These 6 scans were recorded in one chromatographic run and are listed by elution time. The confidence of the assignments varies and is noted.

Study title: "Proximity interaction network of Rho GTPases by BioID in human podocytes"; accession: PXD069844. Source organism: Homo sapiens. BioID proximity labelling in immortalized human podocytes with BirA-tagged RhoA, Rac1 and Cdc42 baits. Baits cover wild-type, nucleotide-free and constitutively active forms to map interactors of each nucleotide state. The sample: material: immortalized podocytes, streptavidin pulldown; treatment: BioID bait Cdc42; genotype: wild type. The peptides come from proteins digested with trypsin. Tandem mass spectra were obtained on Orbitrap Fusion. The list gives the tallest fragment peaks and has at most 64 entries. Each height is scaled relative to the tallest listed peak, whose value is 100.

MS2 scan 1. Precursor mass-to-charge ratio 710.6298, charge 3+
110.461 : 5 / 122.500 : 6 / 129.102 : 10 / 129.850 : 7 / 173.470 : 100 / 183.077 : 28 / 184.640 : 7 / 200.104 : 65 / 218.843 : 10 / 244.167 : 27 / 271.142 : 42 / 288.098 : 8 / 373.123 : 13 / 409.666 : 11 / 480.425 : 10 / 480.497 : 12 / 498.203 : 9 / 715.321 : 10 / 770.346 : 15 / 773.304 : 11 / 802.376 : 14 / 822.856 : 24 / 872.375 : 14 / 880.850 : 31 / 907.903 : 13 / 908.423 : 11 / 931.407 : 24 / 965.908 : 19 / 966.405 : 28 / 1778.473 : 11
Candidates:
1. AQAVSEEEEEEEGKSSS(ph)PK - 0.60
2. AQAVSEEEEEEEGKSS(ph)SPK - 0.20
3. AQAVSEEEEEEEGKS(ph)SSPK - 0.10
Same sequence; the site is what is uncertain.
Fragment annotation, taking the likeliest candidate: 244.17: y2, 498.20: y4, 770.35: y7, 880.85: y15^2, 965.91: y17^2, 200.10: b2, 271.14: b3, 715.32: b7, 129.10: y1-H2O, 183.08: b2-NH3, 966.41: y17^2 iso1

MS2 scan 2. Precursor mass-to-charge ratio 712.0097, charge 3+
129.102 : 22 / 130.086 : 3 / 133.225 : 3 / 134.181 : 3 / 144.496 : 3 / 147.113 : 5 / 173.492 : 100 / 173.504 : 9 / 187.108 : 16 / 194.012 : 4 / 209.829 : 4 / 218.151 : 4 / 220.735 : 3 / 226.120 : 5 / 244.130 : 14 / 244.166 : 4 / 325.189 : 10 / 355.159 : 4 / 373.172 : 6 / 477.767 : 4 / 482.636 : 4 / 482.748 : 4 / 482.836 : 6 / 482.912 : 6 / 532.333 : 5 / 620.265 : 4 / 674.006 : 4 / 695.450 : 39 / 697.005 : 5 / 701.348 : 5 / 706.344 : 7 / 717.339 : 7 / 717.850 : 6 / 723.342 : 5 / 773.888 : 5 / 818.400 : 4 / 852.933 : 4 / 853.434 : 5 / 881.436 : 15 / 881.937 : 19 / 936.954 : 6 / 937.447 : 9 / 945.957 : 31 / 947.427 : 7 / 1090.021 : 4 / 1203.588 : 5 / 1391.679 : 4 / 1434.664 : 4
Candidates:
1. GK(cm)EGSALTEGAKEEGGEEVAK - 0.75
Fragment annotation: 147.11: y1, 218.15: y2, 818.40: y8, 947.43: y9, 1203.59: y12, 717.34: y14^2, 773.89: y15^2, 852.93: y17^2, 881.44: y18^2, 945.96: y19^2, 244.13: b2, 373.17: b3, 701.35: b7, 723.34: b14^2, 129.10: y1-H2O, 130.09: y1-NH3, 936.95: y19-H2O^2, 937.45: y19-NH3^2, 226.12: b2-H2O, 355.16: b3-H2O, 706.34: precursor-NH3^3, 853.43: y17^2 iso1, 881.94: y18^2 iso1

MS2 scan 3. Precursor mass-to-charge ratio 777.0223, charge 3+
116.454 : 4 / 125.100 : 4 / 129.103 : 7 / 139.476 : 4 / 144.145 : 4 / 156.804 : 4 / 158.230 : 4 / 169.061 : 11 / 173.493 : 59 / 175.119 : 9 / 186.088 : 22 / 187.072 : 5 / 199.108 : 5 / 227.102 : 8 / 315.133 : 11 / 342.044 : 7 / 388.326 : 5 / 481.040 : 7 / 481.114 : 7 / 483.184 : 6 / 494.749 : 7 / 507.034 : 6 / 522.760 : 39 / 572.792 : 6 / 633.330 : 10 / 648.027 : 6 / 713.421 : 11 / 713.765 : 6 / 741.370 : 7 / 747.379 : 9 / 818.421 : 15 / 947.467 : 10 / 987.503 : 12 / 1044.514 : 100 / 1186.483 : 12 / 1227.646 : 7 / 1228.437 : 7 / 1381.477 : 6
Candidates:
1. GQEADLEAGGEEVPEANGSAGK(cm)R - 0.35
Fragment annotation: 175.12: y1, 633.33: y6, 747.38: y7, 818.42: y8, 947.47: y9, 1044.51: y10, 522.76: y10^2, 186.09: b2, 315.13: b3, 1186.48: b12, 169.06: b2-NH3, 483.18: b5-H2O, 187.07: int AD, 199.11: int PE-CO, 227.10: int PE

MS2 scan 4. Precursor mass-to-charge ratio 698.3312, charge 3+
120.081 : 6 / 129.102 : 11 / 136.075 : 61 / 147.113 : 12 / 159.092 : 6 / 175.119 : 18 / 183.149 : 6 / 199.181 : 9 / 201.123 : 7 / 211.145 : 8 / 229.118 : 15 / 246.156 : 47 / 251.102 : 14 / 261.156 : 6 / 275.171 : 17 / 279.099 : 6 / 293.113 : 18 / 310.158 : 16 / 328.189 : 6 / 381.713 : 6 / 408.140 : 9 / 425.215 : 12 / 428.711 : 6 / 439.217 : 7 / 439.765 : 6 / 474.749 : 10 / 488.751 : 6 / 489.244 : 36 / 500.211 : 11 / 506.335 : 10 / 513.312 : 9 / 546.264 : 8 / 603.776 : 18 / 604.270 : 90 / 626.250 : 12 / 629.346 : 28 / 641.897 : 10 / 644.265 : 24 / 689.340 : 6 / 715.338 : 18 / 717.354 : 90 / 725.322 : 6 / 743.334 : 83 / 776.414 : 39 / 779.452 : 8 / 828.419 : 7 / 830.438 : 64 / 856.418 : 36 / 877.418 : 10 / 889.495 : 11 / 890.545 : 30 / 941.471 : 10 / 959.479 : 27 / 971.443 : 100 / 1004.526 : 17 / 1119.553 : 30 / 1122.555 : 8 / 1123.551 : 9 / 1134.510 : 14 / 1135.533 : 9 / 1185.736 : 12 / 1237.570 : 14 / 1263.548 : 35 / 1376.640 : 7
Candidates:
1. (fo)-RAEDGSVIDYELIDQDAR - 0.75
2. RAEDGS(fo)VIDYELIDQDAR - 0.05
Same sequence; the site is what is uncertain.
Fragment annotation, taking the likeliest candidate: 175.12: y1, 246.16: y2, 489.24: y4, 604.27: y5, 717.35: y6, 830.44: y7, 959.48: y8, 1122.56: y9, 1237.57: y10, 500.21: b4, 644.27: b6, 743.33: b7, 856.42: b8, 428.71: b8^2, 971.44: b9, 1134.51: b10, 1263.55: b11, 1376.64: b12, 941.47: y8-H2O, 626.25: b6-H2O, 725.32: b7-H2O, 715.34: a7, 828.42: a8, 201.12: int ID-CO, 229.12: int ID, 251.10: int DY-CO, 279.10: int DY, 293.11: int YE, 328.19: int VID, 408.14: int DYE, 136.08: imm Y, 1123.55: y9 iso1

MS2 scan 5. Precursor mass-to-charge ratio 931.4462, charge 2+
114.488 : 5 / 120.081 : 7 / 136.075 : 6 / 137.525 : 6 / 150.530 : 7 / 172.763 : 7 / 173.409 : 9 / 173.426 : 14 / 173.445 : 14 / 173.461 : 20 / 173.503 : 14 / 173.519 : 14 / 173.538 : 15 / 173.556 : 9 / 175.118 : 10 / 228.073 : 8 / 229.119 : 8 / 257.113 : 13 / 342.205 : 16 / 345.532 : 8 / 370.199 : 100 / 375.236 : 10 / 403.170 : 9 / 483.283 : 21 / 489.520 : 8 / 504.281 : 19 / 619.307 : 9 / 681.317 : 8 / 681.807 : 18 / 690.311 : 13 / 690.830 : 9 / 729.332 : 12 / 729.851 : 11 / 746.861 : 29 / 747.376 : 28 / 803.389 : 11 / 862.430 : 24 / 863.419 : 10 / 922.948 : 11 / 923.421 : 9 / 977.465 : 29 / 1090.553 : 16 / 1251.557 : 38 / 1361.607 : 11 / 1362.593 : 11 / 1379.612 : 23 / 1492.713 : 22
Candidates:
1. (fo)-DLILQC(cm)LDDKDESIR - 0.90
Mods: formylation on the N-terminus and carboxymethylation on C6; Share of listed intensity explained: 63%; Backbone bonds with an ion: 11 of 14; Residues whose order the peaks leave open: D1-L2, D9-K10, S13-I14
Fragment annotation: 175.12: y1, 375.24: y3, 504.28: y4, 619.31: y5, 862.43: y7, 977.47: y8, 1090.55: y9, 1251.56: y10, 1379.61: y11, 690.31: y11^2, 1492.71: y12, 746.86: y12^2, 803.39: y13^2, 257.11: b2, 370.20: b3, 483.28: b4, 1361.61: y11-H2O, 1362.59: y11-NH3, 681.81: y11-NH3^2, 229.12: a2, 342.21: a3, 922.95: precursor-NH3^2

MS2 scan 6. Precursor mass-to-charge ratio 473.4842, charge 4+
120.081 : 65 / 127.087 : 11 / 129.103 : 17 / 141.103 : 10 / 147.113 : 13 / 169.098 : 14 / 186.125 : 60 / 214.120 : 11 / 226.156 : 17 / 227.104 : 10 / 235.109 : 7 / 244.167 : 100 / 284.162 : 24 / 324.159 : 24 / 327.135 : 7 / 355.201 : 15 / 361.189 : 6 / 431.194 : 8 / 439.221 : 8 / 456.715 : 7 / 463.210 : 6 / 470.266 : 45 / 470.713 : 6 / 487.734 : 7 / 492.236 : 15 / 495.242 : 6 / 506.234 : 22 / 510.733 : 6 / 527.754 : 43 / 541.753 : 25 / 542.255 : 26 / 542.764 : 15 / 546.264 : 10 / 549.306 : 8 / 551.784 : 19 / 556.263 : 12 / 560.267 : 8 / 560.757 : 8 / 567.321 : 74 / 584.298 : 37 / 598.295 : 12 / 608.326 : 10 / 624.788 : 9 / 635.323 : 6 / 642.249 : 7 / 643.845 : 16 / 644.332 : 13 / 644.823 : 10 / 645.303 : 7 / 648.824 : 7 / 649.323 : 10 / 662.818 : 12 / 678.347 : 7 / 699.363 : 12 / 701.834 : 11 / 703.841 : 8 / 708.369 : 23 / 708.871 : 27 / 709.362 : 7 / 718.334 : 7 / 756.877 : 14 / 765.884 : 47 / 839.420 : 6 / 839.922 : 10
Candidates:
1. NVFDEAILAALEPPEPK with a calcium ion in place of two protons (+37.947 Da) (unlocalised) - 0.90
Fragment annotation: 147.11: y1, 244.17: y2, 470.27: y4, 567.32: y5, 284.16: y5^2, 495.24: y9^2, 551.78: y10^2, 608.33: y11^2, 643.85: y12^2, 708.37: y13^2, 765.88: y14^2, 839.42: y15^2, 214.12: b2, 361.19: b3, 129.10: y1-H2O, 226.16: y2-H2O, 355.20: y3-H2O, 549.31: y5-H2O, 635.32: y12-NH3^2, 699.36: y13-H2O^2, 756.88: y14-H2O^2, 186.13: a2, 227.10: int PE, 324.16: int PPE, 120.08: imm F, 708.87: y13^2 iso1, 839.92: y15^2 iso1